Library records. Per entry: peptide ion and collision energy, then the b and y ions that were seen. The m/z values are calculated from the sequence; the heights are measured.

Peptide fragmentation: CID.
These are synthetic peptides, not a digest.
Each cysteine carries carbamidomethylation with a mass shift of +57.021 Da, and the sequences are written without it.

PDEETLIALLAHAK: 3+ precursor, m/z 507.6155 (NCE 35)
147.113 2 y1
213.087 6 b2
213.627 3 y4^2
218.150 8 y2
270.169 7 y5^2
326.711 21 y6^2
342.130 8 b3
355.209 22 y3
362.229 24 y7^2
418.771 34 y8^2
426.246 85 y4
471.172 28 b4
475.313 21 y9^2
525.837 12 y10^2
539.330 94 y5
572.220 14 b5
590.358 6 y11^2
652.414 100 y6
654.880 41 y12^2
685.304 77 b6
687.867 15 b13^2
712.393 63 y13^2
723.451 89 y7
798.388 38 b7
836.535 9 y8
869.425 58 b8
982.509 19 b9
1095.593 1 b10

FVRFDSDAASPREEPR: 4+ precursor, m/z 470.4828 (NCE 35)
175.119 3 y1
247.144 7 b2
261.808 1 y6^3
272.172 34 y2
314.498 4 y8^3
333.174 7 b5^2
338.177 5 y9^3
376.690 12 b6^2
392.209 12 y6^2
401.214 2 y3
403.245 3 b3
405.530 6 y11^3
434.203 26 b7^2
435.725 36 y7^2
443.872 2 y12^3
450.558 4 b12^3
492.895 2 y13^3
505.241 5 b9^2
506.762 76 y9^2
530.257 6 y4
536.586 3 b14^3
544.929 100 y14^3
548.757 4 b10^2
550.314 5 b4
564.276 42 y10^2
568.937 3 b15^3
577.952 31 y15^3
597.283 1 b11^2
607.792 12 y11^2
665.341 8 b5
738.839 1 y13^2
752.373 5 b6
867.400 6 b7
938.437 2 b8

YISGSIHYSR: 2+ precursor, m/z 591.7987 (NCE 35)
262.151 4 y2
277.155 10 b2
338.182 1 y5^2
364.187 3 b3
381.698 2 y6^2
410.209 5 y7^2
425.214 16 y3
453.725 90 y8^2
508.240 2 b5
510.267 12 y9^2
562.273 27 y4
621.324 2 b6
675.357 10 y5
758.383 9 b7
762.389 8 y6
819.411 16 y7
906.443 100 y8
921.446 4 b8
1008.479 2 b9
1019.527 1 y9

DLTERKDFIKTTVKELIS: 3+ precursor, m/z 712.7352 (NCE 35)
229.118 8 b2
429.719 8 b7^2
509.811 6 y9^2
559.796 17 b9^2
566.353 6 y10^2
589.356 8 y5
615.310 8 b5
623.843 33 b10^2
639.887 94 y11^2
674.367 42 b11^2
688.424 22 y6
697.401 8 y12^2
724.891 19 b12^2
743.405 8 b6
761.448 3 y13^2
774.425 36 b13^2
789.472 33 y7
838.473 31 b14^2
839.499 100 y14^2
858.432 19 b7
890.519 39 y8
902.994 22 b15^2
904.020 17 y15^2
954.544 31 y16^2
959.536 64 b16^2
1005.500 6 b8
1016.078 17 b17^2
1018.614 8 y9
1118.584 14 b9

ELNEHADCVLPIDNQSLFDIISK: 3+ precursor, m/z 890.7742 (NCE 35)
347.229 3 y3
460.313 2 y4
525.795 3 y9^2
534.724 8 b9^2
575.340 5 y5
582.817 2 y10^2
591.266 5 b10^2
639.793 6 b11^2
640.330 2 y11^2
696.335 4 b12^2
696.872 2 y12^2
722.408 6 y6
745.398 100 y13^2
801.940 14 y14^2
809.342 2 b7
810.870 2 b14^2
835.492 6 y7
874.899 6 b15^2
918.415 3 b16^2
922.524 14 y8
931.490 2 y16^2
969.373 2 b8
974.957 7 b17^2
1048.491 4 b18^2
1050.583 6 y9
1068.442 15 b9
1106.005 3 b19^2
1162.547 10 b20^2
1164.626 9 y10
1181.526 44 b10
1214.594 2 y21^2
1219.089 14 b21^2
1262.605 5 b22^2
1279.653 9 y11
1391.662 2 b12
1392.737 2 y12
1489.790 16 y13

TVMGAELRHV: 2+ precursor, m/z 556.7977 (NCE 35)
201.123 13 b2
255.145 7 y2
327.190 1 y5^2
332.164 1 b3
389.185 4 b4
391.219 8 y7^2
411.246 11 y3
429.729 4 b8^2
456.740 100 y8^2
460.222 4 b5
498.258 55 b9^2
506.274 6 y9^2
524.330 22 y4
589.265 1 b6
653.373 14 y5
724.410 8 y6
781.432 32 y7
858.450 13 b8
912.472 29 y8
995.509 4 b9

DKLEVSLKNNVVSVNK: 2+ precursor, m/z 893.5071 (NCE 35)
261.156 6 y2
357.213 5 b3
360.224 7 y3
447.256 41 y4
457.271 2 b8^2
486.256 13 b4
546.325 23 y5
557.833 2 y10^2
571.314 3 b10^2
585.324 27 b5
620.848 4 b11^2
645.393 6 y6
650.883 8 y12^2
670.383 10 b12^2
672.356 10 b6
713.899 6 b13^2
715.404 12 y13^2
759.436 12 y7
763.433 17 b14^2
771.946 49 y14^2
785.440 28 b7
820.454 37 b15^2
835.994 100 y15^2
873.479 50 y8
913.535 15 b8
1001.574 53 y9
1027.578 7 b9
1114.658 28 y10
1141.621 7 b10
1201.690 86 y11
1240.690 36 b11
1300.758 37 y12
1339.758 66 b12
1426.790 12 b13
1429.801 15 y13
1525.858 35 b14
1542.885 4 y14
1639.901 2 b15

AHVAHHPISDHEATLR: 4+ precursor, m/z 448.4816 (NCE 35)
175.119 5 y1
209.103 25 b2
258.638 2 b5^2
288.203 3 y2
295.169 2 y5^2
308.172 11 b3
327.167 29 b6^2
363.698 8 y6^2
375.693 3 b7^2
379.209 3 b4
380.200 46 y10^3
389.251 10 y3
401.532 24 b11^3
421.212 5 y7^2
425.886 37 y11^3
432.235 3 b8^2
460.288 24 y4
464.728 6 y8^2
468.225 5 b13^3
471.573 13 y12^3
495.252 20 y13^3
516.268 25 b5
521.270 5 y9^2
528.274 100 y14^3
533.265 20 b10^2
569.796 54 y10^2
573.961 2 y15^3
589.330 17 y5
601.794 15 b11^2
638.326 9 y11^2
653.327 13 b6
726.389 2 y6
928.448 3 y8

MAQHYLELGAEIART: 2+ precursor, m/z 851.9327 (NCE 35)
276.167 2 y2
331.143 2 b3
347.204 6 y3
359.198 1 y7^2
460.288 13 y4
468.202 13 b4
589.330 14 y5
618.335 2 y11^2
622.292 1 b11^2
631.266 41 b5
660.367 15 y6
678.834 2 b12^2
686.865 54 y12^2
714.353 2 b13^2
717.389 70 y7
744.350 32 b6
750.894 7 y13^2
786.412 10 y14^2
792.404 71 b14^2
830.473 53 y8
873.392 28 b7
959.516 57 y9
986.476 40 b8
1043.498 12 b9
1072.600 100 y10
1114.535 10 b10
1235.663 69 y11
1243.578 13 b11
1356.662 7 b12
1372.722 22 y12
1427.699 4 b13

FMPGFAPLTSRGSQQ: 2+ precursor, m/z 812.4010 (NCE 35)
580.259 2 b5
651.296 6 b6
662.322 1 y6
673.347 100 y13^2
738.867 2 y14^2
739.366 5 b14^2
763.369 1 y7
973.506 14 y9
1044.543 5 y10
1345.686 3 y13

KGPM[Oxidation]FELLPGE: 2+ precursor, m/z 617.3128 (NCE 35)
302.135 49 y3
415.219 3 y4
515.276 4 b9^2
528.303 1 y5
543.786 1 b10^2
577.280 1 b5
804.414 2 y7
819.407 4 b7
932.491 100 b8

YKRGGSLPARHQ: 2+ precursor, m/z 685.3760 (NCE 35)
284.135 10 y2
292.166 5 b2
325.174 2 b6^2
430.243 21 b8^2
440.236 1 y3
448.267 13 b3
461.746 5 y9^2
465.761 2 b9^2
505.288 3 b4
539.797 16 y10^2
543.812 60 b10^2
562.310 2 b5
603.844 42 y11^2
608.326 24 y5
612.341 100 b11^2
649.342 4 b6
721.410 6 y6
762.426 18 b7
808.442 4 y7
859.478 2 b8
865.464 4 y8
922.485 45 y9
930.516 9 b9
1086.617 15 b10
1206.681 2 y11
1223.676 2 b11

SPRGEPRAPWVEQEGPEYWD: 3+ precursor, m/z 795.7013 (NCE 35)
320.124 5 y2
390.709 1 b7^2
483.187 4 y3
527.257 1 b5
567.794 7 b10^2
617.328 12 b11^2
681.849 9 b12^2
709.283 5 y5
745.879 13 b13^2
766.304 7 y6
810.400 23 b14^2
838.911 16 b15^2
895.347 3 y7
951.958 44 b17^2
1022.955 1 y17^2
1023.405 3 y8
1033.490 100 b18^2
1126.530 2 b19^2
1134.580 1 b10
1152.448 3 y9
1251.516 1 y10